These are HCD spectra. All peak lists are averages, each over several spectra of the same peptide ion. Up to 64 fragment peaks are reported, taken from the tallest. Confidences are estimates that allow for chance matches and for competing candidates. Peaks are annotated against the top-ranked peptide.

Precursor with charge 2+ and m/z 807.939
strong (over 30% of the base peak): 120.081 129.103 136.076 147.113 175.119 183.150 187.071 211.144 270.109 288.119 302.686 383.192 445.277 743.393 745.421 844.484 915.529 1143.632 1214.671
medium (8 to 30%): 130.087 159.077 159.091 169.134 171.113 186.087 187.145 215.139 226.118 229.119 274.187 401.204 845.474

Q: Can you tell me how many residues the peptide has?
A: Length: 17 residues.

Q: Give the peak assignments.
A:
129.103  y1-H2O
130.087  y1-NH3
147.113  y1
159.077  a2
171.113  internal AV
186.087  internal GQ
187.071  b2
187.145  internal TI-CO
215.139  internal TI
229.119  internal DL
270.109  b3-H2O
288.119  b3
383.192  b4-H2O
401.204  b4
445.277  y4
745.421  y8
844.484  y9
845.474  y9+i
915.529  y10
1143.632  y12
1214.671  y13

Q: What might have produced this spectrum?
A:
1) DATIADLAVGTAAGQIK - 99%

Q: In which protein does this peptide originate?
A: Enolase (eno, P0A6P9), residues 377 to 393.

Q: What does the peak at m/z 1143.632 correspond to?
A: The peak at m/z 1143.632 is assigned to y12, which represents the last 12 residues (DLAVGTAAGQIK), charge 1+.

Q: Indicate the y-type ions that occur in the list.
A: y1, y4, y8, y9, y10, y12 and y13.